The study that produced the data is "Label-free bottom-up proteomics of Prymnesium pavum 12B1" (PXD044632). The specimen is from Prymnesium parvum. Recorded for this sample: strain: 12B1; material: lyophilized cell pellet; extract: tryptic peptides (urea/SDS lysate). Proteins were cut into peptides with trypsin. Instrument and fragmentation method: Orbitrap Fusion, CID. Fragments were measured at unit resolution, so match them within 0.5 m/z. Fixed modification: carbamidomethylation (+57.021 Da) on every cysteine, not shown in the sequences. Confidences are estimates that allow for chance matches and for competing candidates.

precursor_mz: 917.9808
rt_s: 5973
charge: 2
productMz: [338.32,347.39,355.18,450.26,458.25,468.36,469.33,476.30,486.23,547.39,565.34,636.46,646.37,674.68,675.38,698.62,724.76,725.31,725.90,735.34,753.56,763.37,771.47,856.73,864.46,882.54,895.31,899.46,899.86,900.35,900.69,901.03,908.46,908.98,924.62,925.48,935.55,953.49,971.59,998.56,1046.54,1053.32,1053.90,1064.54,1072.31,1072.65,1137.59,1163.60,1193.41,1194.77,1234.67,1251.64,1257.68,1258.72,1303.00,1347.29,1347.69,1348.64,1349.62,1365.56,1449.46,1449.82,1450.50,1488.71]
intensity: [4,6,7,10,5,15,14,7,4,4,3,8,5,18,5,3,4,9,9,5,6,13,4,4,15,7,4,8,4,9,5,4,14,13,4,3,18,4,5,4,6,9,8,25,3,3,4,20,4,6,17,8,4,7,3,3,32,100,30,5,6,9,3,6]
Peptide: VTTVSIAVEATDTAESLK
Certainty: very high, 99%
Modified residues: none | Bonds covered: 10 of 17 | From protein: Ubiquitin-like domain-containing protein (AB1Y20_002441, A0AB34JAN2) | Order not fixed by the main ion series: V1-S5, D12-T13, S16-K18
What each peak is: 347.39 [y_3] | 458.25 [y_4-H2O] | 468.36 [y_9++] | 476.30 [y_4] | 547.39 [y_5] | 674.68 [y_13++] | 753.56 [b_8-H2O] | 763.37 [y_7] | 771.47 [b_8] | 864.46 [y_8] | 882.54 [b_9-H2O] | 908.98 [parent-H2O++] | 935.55 [y_9] | 953.49 [b_10-H2O] | 971.59 [b_10] | 1046.54 [y_10-H2O] | 1064.54 [y_10] | 1072.65 [b_11] | 1163.60 [y_11] | 1234.67 [y_12] | 1347.69 [y_13] | 1488.71 [b_15]